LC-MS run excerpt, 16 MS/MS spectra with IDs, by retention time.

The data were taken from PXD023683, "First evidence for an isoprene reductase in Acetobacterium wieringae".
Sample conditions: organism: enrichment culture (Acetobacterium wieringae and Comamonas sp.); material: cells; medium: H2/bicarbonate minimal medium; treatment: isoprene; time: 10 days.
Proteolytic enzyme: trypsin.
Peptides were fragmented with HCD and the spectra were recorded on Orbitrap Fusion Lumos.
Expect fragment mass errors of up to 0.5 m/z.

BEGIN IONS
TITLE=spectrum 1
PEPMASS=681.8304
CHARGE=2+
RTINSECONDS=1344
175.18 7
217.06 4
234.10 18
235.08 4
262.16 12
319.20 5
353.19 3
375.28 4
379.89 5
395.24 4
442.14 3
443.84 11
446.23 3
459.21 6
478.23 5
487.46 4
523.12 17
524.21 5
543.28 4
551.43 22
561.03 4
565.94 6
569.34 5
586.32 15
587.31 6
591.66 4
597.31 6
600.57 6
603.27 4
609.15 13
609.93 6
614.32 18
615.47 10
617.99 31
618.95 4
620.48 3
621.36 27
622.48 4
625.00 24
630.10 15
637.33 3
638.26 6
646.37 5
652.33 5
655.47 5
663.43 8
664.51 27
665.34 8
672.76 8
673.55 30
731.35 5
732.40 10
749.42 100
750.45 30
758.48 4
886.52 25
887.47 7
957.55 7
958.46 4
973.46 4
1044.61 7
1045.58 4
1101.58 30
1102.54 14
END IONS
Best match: NFGSAHPEGYRK - 99%
Formula: C60H87N19O18
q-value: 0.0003
Peak assignments:
y6	749.42
y6 iso1	750.45
y10	1101.58
y7	886.52
y11++	625.00
y10++	551.43
b6	614.32
a2	234.10
a6	586.32
y10 iso1	1102.54
b2	262.16
y7++	443.84
y6-NH3	732.40
prec-H2O++	672.76
y9	1044.61
y7 iso1	887.47
y8	957.55
b5-H2O	459.21
b6-NH3	597.31
b3	319.20
y6-H2O	731.35
y5	652.33
y8 iso1	958.46
y9 iso1	1045.58
y6++	375.28

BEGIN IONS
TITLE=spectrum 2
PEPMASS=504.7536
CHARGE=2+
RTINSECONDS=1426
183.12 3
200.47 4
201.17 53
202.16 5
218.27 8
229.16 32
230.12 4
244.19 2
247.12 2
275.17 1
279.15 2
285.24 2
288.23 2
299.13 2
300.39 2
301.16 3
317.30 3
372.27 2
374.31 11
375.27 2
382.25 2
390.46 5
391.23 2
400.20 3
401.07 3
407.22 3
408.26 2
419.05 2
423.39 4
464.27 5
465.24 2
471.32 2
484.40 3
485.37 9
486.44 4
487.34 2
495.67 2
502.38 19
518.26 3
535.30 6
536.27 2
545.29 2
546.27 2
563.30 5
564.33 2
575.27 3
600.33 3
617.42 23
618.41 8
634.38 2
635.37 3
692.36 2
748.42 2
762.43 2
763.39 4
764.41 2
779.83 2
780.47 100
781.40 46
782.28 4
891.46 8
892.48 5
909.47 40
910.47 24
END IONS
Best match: VEYDQGVAK - 99%
Formula: C44H69N11O16
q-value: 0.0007
Peak assignments:
y7	780.47
a2	201.17
y7 iso1	781.40
y8	909.47
b2	229.16
y8 iso1	910.47
y6	617.42
y5	502.38
y4	374.31
y5-NH3	485.37
y8-H2O	891.46
y6 iso1	618.41
y2	218.27
y5-NH3 iso1	486.44
b5	635.37
y5-H2O	484.40
y6-NH3	600.33
y3	317.30
y7-H2O	762.43
b6	692.36

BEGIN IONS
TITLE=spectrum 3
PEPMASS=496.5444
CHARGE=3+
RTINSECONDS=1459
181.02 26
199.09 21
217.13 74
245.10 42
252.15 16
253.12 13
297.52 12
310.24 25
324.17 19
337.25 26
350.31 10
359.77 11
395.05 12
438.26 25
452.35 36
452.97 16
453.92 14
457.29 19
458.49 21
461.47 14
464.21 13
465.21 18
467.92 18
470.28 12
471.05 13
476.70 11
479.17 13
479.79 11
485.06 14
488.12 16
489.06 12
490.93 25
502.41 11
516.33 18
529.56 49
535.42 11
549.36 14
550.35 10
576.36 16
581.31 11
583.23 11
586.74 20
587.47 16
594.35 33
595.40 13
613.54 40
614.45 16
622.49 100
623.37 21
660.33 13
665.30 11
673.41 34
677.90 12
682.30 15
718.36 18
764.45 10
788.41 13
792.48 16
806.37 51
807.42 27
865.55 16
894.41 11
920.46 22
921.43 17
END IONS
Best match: DEADHNPDHFYK - 99%
Formula: C65H86N18O23
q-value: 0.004
Peak assignments:
y10++	622.49
a2	217.13
y6	806.37
y8++	529.56
b2	245.10
y4	594.35
y6 iso1	807.42
y2	310.24
y7	920.46
y9++	586.74
y3	457.29
b9++	516.33
y4-H2O	576.36
b6	682.30
y4 iso1	595.40
b8	894.41

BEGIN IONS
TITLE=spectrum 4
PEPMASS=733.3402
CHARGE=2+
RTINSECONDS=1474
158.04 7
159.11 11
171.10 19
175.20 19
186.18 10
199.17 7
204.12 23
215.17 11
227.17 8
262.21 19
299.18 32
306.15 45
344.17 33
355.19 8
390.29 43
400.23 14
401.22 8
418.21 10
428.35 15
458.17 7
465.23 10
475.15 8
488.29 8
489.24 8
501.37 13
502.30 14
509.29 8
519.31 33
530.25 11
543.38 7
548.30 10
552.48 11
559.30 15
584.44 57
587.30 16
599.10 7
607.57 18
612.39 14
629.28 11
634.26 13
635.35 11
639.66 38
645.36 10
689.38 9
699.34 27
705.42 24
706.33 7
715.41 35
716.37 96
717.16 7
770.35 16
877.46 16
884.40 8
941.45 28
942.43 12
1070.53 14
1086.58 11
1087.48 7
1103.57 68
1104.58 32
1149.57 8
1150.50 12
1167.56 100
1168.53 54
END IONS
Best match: VAQPEGNASFM[+15.9949]NGK - 99%
Formula: C61H96N18O22S
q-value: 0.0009
Peak assignments:
y11	1167.56
y11++	584.44
y11 iso1	1168.53
b3	299.18
y9	941.45
y6	699.34
y2	204.12
b2	171.10
y7	770.35
y5	612.39
y10	1070.53
y11-NH3	1150.50
y9 iso1	942.43
y4	465.23
y2-H2O	186.18
y11-H2O	1149.57
y8	884.40

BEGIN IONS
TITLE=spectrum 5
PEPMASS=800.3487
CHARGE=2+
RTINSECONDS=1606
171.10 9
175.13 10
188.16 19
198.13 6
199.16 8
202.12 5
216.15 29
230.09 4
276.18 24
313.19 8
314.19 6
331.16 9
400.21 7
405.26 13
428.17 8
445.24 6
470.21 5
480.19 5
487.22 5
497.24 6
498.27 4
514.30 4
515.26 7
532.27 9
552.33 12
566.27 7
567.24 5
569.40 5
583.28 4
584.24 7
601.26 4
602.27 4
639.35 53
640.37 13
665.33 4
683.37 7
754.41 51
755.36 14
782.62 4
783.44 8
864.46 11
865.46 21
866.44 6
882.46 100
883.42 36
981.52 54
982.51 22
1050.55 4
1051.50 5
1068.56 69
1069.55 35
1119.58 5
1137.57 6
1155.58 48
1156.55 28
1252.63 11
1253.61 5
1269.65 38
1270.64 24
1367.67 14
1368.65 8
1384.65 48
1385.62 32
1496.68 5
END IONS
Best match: NTDNSSVQDSFETR - 99%
Formula: C63H98N20O29
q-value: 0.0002
Peak assignments:
y7	882.46
y9	1068.56
y8	981.52
y5	639.35
y6	754.41
y12	1384.65
y10	1155.58
y11	1269.65
y7 iso1	883.42
y9 iso1	1069.55
y12 iso1	1385.62
b2	216.15
y10 iso1	1156.55
y2	276.18
y11 iso1	1270.64
y8 iso1	982.51
y7-NH3	865.46
a2	188.16
y6 iso1	755.36
y12-NH3	1367.67
y3	405.26
y5 iso1	640.37
y4	552.33
y11-NH3	1252.63
y7-H2O	864.46
y1	175.13
b5	532.27
b3	331.16
b3-H2O	313.19
y12-NH3 iso1	1368.65
b2-NH3	199.16
b4-NH3	428.17
b5-NH3	515.26
b4	445.24
b2-H2O	198.13
y10-H2O	1137.57
y7-NH3 iso1	866.44
y9-NH3	1051.50
y11-NH3 iso1	1253.61
y10-H2O++	569.40
b5-H2O	514.30
y9-H2O	1050.55
b6-NH3	602.27
b6-H2O	601.26

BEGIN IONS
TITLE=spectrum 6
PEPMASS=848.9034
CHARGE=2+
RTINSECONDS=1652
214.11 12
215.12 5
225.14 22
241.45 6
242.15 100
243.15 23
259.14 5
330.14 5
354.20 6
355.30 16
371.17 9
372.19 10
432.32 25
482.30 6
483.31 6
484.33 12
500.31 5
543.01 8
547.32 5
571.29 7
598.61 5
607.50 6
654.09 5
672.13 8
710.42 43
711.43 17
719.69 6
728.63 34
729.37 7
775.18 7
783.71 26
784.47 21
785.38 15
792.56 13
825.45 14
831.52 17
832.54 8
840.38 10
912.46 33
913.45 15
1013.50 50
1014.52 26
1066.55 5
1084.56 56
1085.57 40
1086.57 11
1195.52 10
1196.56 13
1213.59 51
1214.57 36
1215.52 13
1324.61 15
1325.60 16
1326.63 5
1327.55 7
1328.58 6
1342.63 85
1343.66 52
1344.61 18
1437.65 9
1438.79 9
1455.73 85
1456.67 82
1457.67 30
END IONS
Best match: IQIEEATSDYDREK - 99%
Formula: C71H113N19O29
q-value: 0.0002
Peak assignments:
b2	242.15
y11	1342.63
y12	1455.73
y12 iso1	1456.67
y9	1084.56
y11 iso1	1343.66
y10	1213.59
y8	1013.50
y5	710.42
y9 iso1	1085.57
y10 iso1	1214.57
y12++	728.63
y7	912.46
y8 iso1	1014.52
y3	432.32
b2-NH3	225.14
y5 iso1	711.43
y11-NH3	1325.60
b3	355.30
y11-H2O	1324.61
y7 iso1	913.45
y6	825.45
y13++	792.56
y10-NH3	1196.56
b4	484.33
a2	214.11
y10-H2O	1195.52
y12-H2O	1437.65
y12-H2O iso1	1438.79
y11++	672.13
y9++	543.01
y10++	607.50
y9-H2O	1066.55
y2-NH3	259.14
y4	547.32
y11-NH3 iso1	1326.63

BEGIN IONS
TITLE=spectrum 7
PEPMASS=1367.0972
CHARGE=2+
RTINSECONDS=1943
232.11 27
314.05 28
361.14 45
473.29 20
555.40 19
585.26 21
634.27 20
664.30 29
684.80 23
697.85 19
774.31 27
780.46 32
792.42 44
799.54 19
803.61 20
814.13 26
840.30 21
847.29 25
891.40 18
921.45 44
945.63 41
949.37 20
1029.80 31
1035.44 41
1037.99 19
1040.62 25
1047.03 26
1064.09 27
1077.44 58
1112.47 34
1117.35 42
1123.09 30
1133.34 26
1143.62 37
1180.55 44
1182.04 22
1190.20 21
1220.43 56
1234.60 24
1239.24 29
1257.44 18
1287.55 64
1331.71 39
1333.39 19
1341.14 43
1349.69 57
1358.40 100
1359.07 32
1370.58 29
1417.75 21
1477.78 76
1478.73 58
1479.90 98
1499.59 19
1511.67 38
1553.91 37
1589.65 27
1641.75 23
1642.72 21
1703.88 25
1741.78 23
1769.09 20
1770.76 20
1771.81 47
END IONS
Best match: EFGDLSENAEYDEAKNEQGFVEGR - 99%
Formula: C116H169N31O46
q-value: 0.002
Peak assignments:
prec-H2O++	1358.40
y13	1478.73
y3	361.14
y8	921.45
y7	792.42
y9	1035.44
prec-NH3++	1359.07
y6	664.30
b12	1370.58
y2	232.11
b19++	1064.09
y7-H2O	774.31
y11	1234.60
y14	1641.75
y14 iso1	1642.72
y15	1770.76
b13	1499.59

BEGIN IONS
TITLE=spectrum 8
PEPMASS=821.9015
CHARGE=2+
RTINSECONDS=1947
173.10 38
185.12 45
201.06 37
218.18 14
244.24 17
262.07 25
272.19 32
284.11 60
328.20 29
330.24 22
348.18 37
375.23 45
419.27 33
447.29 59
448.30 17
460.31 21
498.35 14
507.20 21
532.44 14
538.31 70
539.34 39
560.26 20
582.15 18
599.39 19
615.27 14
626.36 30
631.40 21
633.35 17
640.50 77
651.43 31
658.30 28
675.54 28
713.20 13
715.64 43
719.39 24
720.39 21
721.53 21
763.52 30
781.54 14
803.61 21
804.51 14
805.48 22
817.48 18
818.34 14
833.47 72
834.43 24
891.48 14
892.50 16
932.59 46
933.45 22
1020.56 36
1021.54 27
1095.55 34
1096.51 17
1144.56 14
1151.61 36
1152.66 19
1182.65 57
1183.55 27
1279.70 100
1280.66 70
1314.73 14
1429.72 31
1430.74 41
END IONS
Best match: SLYPSYVNGSDLEAK - 99%
Formula: C73H111N17O26
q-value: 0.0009
Peak assignments:
y12	1279.70
y12++	640.50
y8	833.47
y12 iso1	1280.66
y11	1182.65
y9	932.59
a2	173.10
b2	201.06
y10	1095.55
y8 iso1	834.43
y7	719.39
y9 iso1	933.45
y3-NH3	330.24
y12-H2O++	631.40
y4	460.31
y10 iso1	1096.51
y2	218.18

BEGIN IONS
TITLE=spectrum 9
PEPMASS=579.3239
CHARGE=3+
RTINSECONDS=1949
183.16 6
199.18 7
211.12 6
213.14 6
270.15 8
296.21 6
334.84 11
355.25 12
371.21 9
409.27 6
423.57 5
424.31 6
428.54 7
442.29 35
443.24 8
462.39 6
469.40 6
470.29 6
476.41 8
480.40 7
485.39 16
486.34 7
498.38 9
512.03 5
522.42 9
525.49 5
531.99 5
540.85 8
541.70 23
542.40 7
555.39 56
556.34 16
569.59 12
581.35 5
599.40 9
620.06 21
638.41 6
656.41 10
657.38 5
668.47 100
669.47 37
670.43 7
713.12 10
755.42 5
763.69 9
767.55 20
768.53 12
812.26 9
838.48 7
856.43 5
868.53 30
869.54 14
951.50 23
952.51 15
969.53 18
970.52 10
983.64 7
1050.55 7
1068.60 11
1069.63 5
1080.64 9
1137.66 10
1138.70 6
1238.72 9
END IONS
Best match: LPTSVTGPDTVILSHAK - 99%
Formula: C77H130N20O25
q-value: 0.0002
Peak assignments:
y6	668.47
y5	555.39
y4	442.29
y8 or b9	868.53
b10-H2O	951.50
y16+++	541.70
y12++	620.06
y7	767.55
b10	969.53
b10++	485.39
y5 iso1	556.34
b10-H2O iso1	952.51
y7 iso1	768.53
y11++	569.59
y3	355.25
b11	1068.60
y6++	334.84
y14++	713.12
y11	1137.66
b10 iso1	970.52
b7	656.41
y15++	763.69
y12	1238.72
y10	1080.64
y16++	812.26
b5	498.38
b6	599.40
b10-H2O++	476.41
y10++	540.85
y4 iso1	443.24
b11-H2O	1050.55
y9	983.64
b5-H2O	480.40
a2	183.16
y11 iso1	1138.70
b7-H2O	638.41
y4-H2O	424.31
b2	211.12
b6-H2O	581.35
y10-H2O++	531.99
b11 iso1	1069.63
b7 iso1	657.38

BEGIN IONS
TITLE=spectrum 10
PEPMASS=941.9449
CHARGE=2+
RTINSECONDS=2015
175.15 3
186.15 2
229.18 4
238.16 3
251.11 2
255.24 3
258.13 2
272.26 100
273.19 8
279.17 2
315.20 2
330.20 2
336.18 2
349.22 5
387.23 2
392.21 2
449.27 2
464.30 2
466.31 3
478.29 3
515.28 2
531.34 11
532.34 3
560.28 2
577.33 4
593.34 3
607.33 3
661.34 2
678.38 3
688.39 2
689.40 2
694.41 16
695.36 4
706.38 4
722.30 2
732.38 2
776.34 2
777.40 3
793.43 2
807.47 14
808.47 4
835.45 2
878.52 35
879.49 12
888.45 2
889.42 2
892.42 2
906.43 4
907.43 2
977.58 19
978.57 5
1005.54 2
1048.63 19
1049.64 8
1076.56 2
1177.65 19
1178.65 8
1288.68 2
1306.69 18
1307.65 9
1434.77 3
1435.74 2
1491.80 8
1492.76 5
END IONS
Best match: LDYGQEEAVALYGSDPR - 99%
Formula: C82H123N21O30
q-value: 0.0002
Peak assignments:
y2	272.26
y8	878.52
y10	1048.63
y9	977.58
y11	1177.65
y12	1306.69
y6	694.41
y7	807.47
y8 iso1	879.49
y5	531.34
y12 iso1	1307.65
y11 iso1	1178.65
y10 iso1	1049.64
y14	1491.80
y9 iso1	978.57
y14 iso1	1492.76
y7 iso1	808.47
b5	577.33
y6 iso1	695.36
b2	229.18
b6	706.38
b8	906.43
a6	678.38
y1	175.15
y5 iso1	532.34
y13	1434.77
y2-NH3	255.24
b7	835.45
b4	449.27
b5-NH3	560.28
b3	392.21
b9	1005.54
y12-H2O	1288.68
y13 iso1	1435.74
y3	387.23
b6-NH3	689.40
b8-NH3	889.42
b8-H2O	888.45
b6-H2O	688.39
b10	1076.56
b8 iso1	907.43

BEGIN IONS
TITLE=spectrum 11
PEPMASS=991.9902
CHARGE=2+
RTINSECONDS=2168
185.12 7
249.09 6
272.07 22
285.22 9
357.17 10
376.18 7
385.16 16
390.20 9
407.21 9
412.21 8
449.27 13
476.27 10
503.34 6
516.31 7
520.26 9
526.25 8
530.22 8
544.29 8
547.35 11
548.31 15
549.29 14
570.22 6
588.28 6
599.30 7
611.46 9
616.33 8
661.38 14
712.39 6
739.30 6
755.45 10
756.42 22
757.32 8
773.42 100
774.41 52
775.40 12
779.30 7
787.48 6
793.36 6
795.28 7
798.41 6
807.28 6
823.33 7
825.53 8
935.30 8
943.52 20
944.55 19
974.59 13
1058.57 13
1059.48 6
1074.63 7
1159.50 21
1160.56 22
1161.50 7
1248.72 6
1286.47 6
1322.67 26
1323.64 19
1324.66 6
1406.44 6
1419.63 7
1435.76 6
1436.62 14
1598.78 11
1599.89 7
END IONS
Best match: GDVIYLYTDGIPEANNTK - 99%
Formula: C88H135N21O31
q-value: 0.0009
Peak assignments:
y7	773.42
y7 iso1	774.41
y12	1322.67
b3	272.07
y7-NH3	756.42
y11	1159.50
y9	943.52
y12 iso1	1323.64
b4	385.16
b5	548.31
b13	1436.62
b6	661.38
y10	1058.57
y5	547.35
y14	1598.78
a4	357.17
y4	476.27
y7-H2O	755.45
a5	520.26
y7-NH3 iso1	757.32
y14 iso1	1599.89
y10 iso1	1059.48
y13	1435.76

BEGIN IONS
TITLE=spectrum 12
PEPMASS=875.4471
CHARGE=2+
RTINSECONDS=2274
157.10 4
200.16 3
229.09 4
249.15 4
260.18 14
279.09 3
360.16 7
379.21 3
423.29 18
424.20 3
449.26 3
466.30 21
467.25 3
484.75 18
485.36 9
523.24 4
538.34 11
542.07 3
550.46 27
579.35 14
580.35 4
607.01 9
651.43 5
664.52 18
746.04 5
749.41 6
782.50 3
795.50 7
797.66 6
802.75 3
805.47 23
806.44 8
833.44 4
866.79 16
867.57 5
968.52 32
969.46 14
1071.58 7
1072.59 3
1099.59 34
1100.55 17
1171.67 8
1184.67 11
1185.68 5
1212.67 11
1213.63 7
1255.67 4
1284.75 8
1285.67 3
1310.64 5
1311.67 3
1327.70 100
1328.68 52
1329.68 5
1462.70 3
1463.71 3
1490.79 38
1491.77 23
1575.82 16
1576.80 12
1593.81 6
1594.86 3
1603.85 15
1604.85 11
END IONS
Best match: RPPDLPEYMIDYIK - 99%
Formula: C81H124N18O23S
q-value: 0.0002
Peak assignments:
b11	1327.70
b11 iso1	1328.68
b12	1490.79
b9	1099.59
b8	968.52
b9++	550.46
b7	805.47
b12 iso1	1491.77
b4	466.30
b11++	664.52
y3	423.29
b8++	484.75
b9 iso1	1100.55
prec-H2O++	866.79
y13-H2O or a13	1575.82
b13	1603.85
y2	260.18
b8 iso1	969.46
b5	579.35
y4	538.34
a10	1184.67
b13 iso1	1604.85
b10	1212.67
b10++	607.01
y10	1284.75
b7 iso1	806.44
y9	1171.67
b10 iso1	1213.63
a9	1071.58
y13++	797.66
y13	1593.81
b11-NH3	1310.64
b12++	746.04
y5	651.43
b5 iso1	580.35
a12	1462.70
b4 iso1	467.25
y3 iso1	424.20
y13 iso1	1594.86
y10 iso1	1285.67
y6	782.50
b4-NH3	449.26
b11-NH3 iso1	1311.67

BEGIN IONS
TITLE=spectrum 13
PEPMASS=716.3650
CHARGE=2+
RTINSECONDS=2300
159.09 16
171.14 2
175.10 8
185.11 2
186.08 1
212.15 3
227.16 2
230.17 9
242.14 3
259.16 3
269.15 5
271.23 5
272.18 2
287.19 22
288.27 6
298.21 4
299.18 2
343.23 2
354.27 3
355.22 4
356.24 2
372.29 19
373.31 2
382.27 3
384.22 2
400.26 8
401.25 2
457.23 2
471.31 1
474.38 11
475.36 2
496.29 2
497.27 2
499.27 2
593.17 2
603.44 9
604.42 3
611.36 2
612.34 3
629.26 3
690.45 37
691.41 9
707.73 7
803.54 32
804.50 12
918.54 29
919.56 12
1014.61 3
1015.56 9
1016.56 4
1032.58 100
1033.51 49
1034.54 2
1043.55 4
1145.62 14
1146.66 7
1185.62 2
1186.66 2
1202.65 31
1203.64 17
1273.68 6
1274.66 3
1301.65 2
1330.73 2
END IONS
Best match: TGAGINDLSEWIR - 99%
Formula: C62H98N18O21
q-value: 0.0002
Peak assignments:
y8	1032.58
y8 iso1	1033.51
y5	690.45
y6	803.54
y10	1202.65
y7	918.54
b4	287.19
a5	372.29
y10 iso1	1203.64
y9	1145.62
y7 iso1	919.56
y6 iso1	804.50
y3	474.38
y4	603.44
b3	230.17
y5 iso1	691.41
y8-NH3	1015.56
b5	400.26
y1	175.10
y9 iso1	1146.66
y11	1273.68
y2	288.27
b4-H2O	269.15
y2-NH3	271.23
y8-NH3 iso1	1016.56
b5-H2O	382.27
y11 iso1	1274.66
b7	629.26
a4	259.16
y4 iso1	604.42
b3-H2O	212.15
y8-H2O	1014.61
b7-NH3	612.34
y12	1330.73
y10-NH3	1185.62
b7-H2O	611.36
y3 iso1	475.36
b5 iso1	401.25
b6-NH3	497.27
b6-H2O	496.29
y10-NH3 iso1	1186.66

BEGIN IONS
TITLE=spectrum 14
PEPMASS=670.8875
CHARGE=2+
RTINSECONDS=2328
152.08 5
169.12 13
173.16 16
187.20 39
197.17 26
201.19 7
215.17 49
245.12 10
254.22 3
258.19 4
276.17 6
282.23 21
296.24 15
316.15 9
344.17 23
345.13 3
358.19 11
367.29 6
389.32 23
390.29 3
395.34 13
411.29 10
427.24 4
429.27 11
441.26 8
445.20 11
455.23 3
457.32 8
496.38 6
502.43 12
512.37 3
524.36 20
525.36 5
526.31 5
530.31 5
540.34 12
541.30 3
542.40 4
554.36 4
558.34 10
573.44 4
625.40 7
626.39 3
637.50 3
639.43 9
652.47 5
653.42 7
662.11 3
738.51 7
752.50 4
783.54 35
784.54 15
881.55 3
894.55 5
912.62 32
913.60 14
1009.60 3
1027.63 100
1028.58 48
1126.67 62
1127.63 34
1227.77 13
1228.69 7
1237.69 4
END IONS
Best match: LTVDEIPAILEK - 99%
Formula: C61H105N13O20
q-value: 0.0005
Peak assignments:
y9	1027.63
y10	1126.67
b2	215.17
y9 iso1	1028.58
a2	187.20
y7	783.54
y10 iso1	1127.63
y8	912.62
b2-H2O	197.17
y3	389.32
b3-H2O	296.24
y7 iso1	784.54
y8 iso1	913.60
y11	1227.77
y4	502.43
b5-H2O	540.34
b4	429.27
b5	558.34
b4-H2O	411.29
y11 iso1	1228.69
y2	276.17
a5	530.31
y6-H2O	652.47
y8-H2O	894.55
y2-H2O	258.19
y5	573.44
prec-H2O++	662.11
y3 iso1	390.29
y9-H2O	1009.60

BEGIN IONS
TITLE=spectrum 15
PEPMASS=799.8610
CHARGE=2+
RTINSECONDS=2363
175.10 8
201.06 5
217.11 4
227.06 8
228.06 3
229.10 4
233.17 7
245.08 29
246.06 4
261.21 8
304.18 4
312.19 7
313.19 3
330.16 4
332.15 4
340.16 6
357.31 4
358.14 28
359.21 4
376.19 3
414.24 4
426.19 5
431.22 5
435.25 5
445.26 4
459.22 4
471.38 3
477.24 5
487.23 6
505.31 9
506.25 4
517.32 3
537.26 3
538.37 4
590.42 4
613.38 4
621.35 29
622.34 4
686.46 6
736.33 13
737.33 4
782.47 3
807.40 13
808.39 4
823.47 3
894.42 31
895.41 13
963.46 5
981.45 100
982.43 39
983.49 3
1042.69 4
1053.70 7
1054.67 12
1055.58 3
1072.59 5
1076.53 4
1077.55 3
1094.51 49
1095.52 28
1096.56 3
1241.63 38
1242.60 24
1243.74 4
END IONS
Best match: EDIFLSSADWMER - 99%
Formula: C70H103N17O24S
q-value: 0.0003
Peak assignments:
y8	981.45
y9	1094.51
y8 iso1	982.43
y10	1241.63
y7	894.42
y4	621.35
b2	245.08
b3	358.14
y9 iso1	1095.52
y10 iso1	1242.60
y6	807.40
y5	736.33
y7 iso1	895.41
b4	505.31
b2-H2O	227.06
y1	175.10
b4-H2O	487.23
b3-H2O	340.16
a4	477.24
y8-H2O	963.46
y3	435.25
y6 iso1	808.39
y4 iso1	622.34
a3	330.16
y2	304.18
b3 iso1	359.21
y5 iso1	737.33
y9-H2O	1076.53
a5	590.42
a2	217.11

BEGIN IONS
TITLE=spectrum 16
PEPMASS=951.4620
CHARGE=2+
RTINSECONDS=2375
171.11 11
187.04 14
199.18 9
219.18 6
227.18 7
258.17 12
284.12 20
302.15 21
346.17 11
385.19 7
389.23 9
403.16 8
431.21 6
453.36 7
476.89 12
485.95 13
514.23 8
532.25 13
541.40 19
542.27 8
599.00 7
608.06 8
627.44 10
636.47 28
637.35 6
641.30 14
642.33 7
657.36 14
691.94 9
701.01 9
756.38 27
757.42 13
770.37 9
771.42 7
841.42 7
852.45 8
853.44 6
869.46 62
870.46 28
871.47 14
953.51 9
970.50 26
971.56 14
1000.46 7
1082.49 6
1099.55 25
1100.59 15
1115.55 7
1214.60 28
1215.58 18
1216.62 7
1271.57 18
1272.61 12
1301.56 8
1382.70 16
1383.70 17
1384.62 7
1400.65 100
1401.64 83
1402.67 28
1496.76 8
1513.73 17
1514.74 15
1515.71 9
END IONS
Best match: VPAANGMDITEDGEIIGLS - 98%
Formula: C80H132N20O31S
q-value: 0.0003
Peak assignments:
b14	1400.65
b14 iso1	1401.64
b9	869.46
b12	1214.60
b9 iso1	870.46
b8	756.38
b10	970.50
b11	1099.55
b13	1271.57
b12 iso1	1215.58
b15	1513.73
b14-NH3	1383.70
b14-H2O	1382.70
b15 iso1	1514.74
b11 iso1	1100.59
b7	641.30
b10 iso1	971.56
b8 iso1	757.42
y3-H2O	258.17
b13 iso1	1272.61
b10-NH3	953.51
y4	389.23
b9-NH3	852.45
b15-NH3	1496.76
b14-NH3 iso1	1384.62
b5	453.36
a9	841.42
b7 iso1	642.33
y2	219.18
b11-NH3	1082.49